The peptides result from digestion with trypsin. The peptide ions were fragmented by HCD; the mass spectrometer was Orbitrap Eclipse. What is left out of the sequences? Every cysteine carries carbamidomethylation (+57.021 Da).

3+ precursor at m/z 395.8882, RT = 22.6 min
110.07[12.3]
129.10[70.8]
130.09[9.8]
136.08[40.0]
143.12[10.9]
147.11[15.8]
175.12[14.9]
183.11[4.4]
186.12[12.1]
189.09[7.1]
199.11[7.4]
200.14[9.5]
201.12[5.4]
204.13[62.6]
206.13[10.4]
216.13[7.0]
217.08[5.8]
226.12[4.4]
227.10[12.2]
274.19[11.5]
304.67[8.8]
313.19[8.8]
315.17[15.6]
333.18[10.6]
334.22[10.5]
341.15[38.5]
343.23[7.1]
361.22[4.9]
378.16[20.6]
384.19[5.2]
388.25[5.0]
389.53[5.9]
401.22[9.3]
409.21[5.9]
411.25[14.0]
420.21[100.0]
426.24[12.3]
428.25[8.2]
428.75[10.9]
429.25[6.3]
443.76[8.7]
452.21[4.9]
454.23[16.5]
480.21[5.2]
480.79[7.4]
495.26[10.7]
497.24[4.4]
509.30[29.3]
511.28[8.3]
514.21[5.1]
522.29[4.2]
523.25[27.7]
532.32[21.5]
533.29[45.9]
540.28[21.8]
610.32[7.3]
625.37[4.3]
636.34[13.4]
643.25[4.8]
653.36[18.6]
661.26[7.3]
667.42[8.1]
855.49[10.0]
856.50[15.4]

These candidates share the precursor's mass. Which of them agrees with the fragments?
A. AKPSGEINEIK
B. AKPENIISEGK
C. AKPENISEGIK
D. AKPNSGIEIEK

B, that is, AKPENIISEGK. Matched b and y ion counts: 2 for A, 9 for B, 6 for C and 2 for D.

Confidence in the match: very high, 99%
Interpreted peaks: y_1-H2O at 129.10 | y_1-NH3 at 130.09 | y_1 at 147.11 | b_2-NH3 at 183.11 | y_2-H2O at 186.12 | int. SE-CO at 189.09 | int. PE-CO at 199.11 | b_2 at 200.14 | int. IS at 201.12 | y_2 at 204.13 | int. SE at 217.08 | int. PE at 227.10 | y_3-H2O at 315.17 | y_3 at 333.18 | int. PEN at 341.15 | b_4-NH3 at 409.21 | y_4 at 420.21 | b_4 at 426.24 | int. NIIS at 428.25 | int. PENI at 454.23 | b_5-NH3 at 523.25 | y_5 at 533.29 | b_5 at 540.28 | a_6 at 625.37 | b_6-NH3 at 636.34 | b_6 at 653.36